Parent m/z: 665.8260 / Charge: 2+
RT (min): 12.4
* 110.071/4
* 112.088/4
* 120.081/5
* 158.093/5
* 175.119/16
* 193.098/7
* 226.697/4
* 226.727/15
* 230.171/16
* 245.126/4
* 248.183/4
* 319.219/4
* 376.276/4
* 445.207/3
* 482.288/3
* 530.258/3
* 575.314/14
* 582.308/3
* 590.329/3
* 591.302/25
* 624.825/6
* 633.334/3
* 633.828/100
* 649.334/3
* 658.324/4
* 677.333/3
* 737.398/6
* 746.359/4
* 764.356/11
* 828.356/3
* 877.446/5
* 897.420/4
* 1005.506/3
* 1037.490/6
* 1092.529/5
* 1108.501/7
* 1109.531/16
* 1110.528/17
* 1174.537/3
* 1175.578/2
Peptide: (tmt)-GM(ox)C(cam)FSLQSR
Conf.: probable
PTMs: a TMT 6/10/11-plex tag on the N-terminus, oxidation on M2 and carbamidomethylation on C3
Molecular formula: C52[13C]4H92N15[15N]O17S2
Monoisotopic mass: 1329.6372 Da
Precursor error: +0.2 ppm
Matched intensity: 55%
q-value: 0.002
Neutral mass: 1329.637 Da
Matched peaks: 112.088: imm R-NH3 | 120.081: imm F | 158.093: y1-NH3 | 175.119: y1 | 230.171: intact tag | 245.126: y2-NH3 | 530.258: b3-CH4SO | 590.329: y5 | 633.828: p-CH4SO^2+ | 677.333: b4-CH4SO | 737.398: y6 | 764.356: b5-CH4SO | 828.356: b5 | 877.446: b6-CH4SO | 897.420: y7 | 1005.506: b7-CH4SO | 1092.529: b8-CH4SO

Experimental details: The biological source of the sample is Arabidopsis thaliana. Sample details: material: whole seedlings. The protein sample was treated with trypsin for digestion. Mass spectrometer Q Exactive, fragmentation HCD.